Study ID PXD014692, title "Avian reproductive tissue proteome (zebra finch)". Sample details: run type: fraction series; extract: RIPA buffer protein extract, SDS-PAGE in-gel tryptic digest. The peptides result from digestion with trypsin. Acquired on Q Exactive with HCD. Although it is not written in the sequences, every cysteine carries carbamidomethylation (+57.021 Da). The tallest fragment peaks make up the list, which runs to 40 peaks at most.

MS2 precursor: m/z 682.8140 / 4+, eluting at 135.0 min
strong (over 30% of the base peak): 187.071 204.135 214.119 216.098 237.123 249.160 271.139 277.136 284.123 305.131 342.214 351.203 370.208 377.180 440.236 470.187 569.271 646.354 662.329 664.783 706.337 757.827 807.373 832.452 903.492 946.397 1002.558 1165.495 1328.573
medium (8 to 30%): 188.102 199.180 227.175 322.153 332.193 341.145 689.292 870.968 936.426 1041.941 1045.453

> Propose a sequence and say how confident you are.
GVNVYLPGEGEVWYNDETHEQHR
Estimated confidence: 0.99

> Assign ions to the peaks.
- y3, 440.236
- y5, 706.337
- y7, 936.426
- y9, 1165.495
- y10++, 664.783
- y11++, 757.827
- y17++, 1041.941
- b3, 271.139
- b4, 370.208
- b6, 646.354
- a4, 342.214
- internal PGE, 284.123
- internal PGEG, 341.145
- internal NVY, 377.180
- internal PGEGE, 470.187
Apparently also in the isolation window: EQANM(ox)VGEAVVASVNTVANK (3+), giving y3 332.193, b6 689.292, y8 832.452, y9 903.492, b9 946.397, y10 1002.558, b10 1045.453